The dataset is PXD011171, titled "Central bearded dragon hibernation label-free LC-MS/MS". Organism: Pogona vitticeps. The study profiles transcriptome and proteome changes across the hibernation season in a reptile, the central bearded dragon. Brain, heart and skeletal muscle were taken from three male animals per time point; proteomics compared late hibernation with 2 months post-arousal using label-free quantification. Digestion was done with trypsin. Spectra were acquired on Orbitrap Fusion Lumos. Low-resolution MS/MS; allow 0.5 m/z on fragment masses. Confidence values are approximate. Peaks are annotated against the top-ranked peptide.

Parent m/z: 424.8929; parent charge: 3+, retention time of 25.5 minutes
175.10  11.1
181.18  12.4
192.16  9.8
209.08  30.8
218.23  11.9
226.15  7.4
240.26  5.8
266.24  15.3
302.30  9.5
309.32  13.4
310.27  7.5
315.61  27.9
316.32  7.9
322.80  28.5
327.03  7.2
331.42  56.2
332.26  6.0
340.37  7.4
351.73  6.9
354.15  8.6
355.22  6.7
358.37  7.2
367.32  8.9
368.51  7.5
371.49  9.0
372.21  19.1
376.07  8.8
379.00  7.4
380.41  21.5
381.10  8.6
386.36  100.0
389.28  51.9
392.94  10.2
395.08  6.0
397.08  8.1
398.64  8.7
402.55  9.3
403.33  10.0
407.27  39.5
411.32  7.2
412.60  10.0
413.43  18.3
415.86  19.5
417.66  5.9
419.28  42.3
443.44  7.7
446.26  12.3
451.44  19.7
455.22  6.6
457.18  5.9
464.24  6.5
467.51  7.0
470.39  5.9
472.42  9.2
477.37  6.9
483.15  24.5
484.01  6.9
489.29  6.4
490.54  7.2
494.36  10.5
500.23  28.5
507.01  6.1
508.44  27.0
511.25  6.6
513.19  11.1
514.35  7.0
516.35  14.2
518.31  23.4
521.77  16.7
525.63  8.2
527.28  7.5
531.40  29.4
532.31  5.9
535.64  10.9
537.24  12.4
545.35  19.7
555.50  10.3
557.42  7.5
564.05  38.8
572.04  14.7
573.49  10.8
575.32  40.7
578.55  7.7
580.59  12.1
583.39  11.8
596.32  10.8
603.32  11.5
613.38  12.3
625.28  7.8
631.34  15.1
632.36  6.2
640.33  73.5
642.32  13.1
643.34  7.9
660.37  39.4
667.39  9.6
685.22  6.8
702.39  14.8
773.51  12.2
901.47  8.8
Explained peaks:
209.08  y3++
531.40  y4
660.37  y5
773.51  y6
901.47  y8
451.44  y8++
372.21  b3
500.23  b5
613.38  b6
507.01  b9++
564.05  b10++
240.26  b2-NH3
411.32  b4-H2O
419.28  prec-H2O+++
532.31  y4 isotope
Leading candidate: KQDGAIENRNK
Match probability: 0.99
Next best: none in contention
Modified residues: none
Molecular formula: C51H89N19O19
Intensity explained: 20%
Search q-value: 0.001
Species: Pogona vitticeps
Observed mass: 1271.657 Da
Order not shown by the fragments: K1-D3, G4-A5